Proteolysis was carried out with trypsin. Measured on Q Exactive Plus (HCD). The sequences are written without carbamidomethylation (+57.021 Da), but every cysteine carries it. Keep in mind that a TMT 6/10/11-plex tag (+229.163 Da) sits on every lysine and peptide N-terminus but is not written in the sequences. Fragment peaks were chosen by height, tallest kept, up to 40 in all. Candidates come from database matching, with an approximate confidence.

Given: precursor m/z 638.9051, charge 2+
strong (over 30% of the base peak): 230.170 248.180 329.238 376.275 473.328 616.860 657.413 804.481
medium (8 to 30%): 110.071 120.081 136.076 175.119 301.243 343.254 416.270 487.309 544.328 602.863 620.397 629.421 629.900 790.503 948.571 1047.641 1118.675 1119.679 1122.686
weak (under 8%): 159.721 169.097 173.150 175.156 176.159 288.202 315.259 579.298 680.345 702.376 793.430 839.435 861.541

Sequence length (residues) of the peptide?
Length: 8 residues.

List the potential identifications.
VSAGIFPK (0.99)

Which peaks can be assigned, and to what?
| m/z | ion |
|---|---|
| 230.17 | whole tag |
| 473.33 | y2 |
| 329.24 | b1 |
| 657.41 | b5 |
| 804.48 | b6 |
| 376.28 | y1 |
| 301.24 | a1 |
| 620.40 | y3 |
| 948.57 | y7 |
| 416.27 | b2 |
| 544.33 | b4 |
| 487.31 | b3 |
| 120.08 | immonium F |
| 790.50 | y5 |
| 629.90 | precursor-H2O++ |
| 629.42 | a5 |
| 861.54 | y6 |

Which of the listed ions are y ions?
y1, y2, y3, y5, y6 and y7.

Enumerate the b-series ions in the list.
b1, b2, b3, b4, b5 and b6.

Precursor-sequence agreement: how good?
Calculation gives m/z 638.9051, hence an error of 0.0 ppm.

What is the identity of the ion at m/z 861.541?
The m/z 861.541 peak is y6, meaning the last 6 residues (AGIFPK), charge 1+.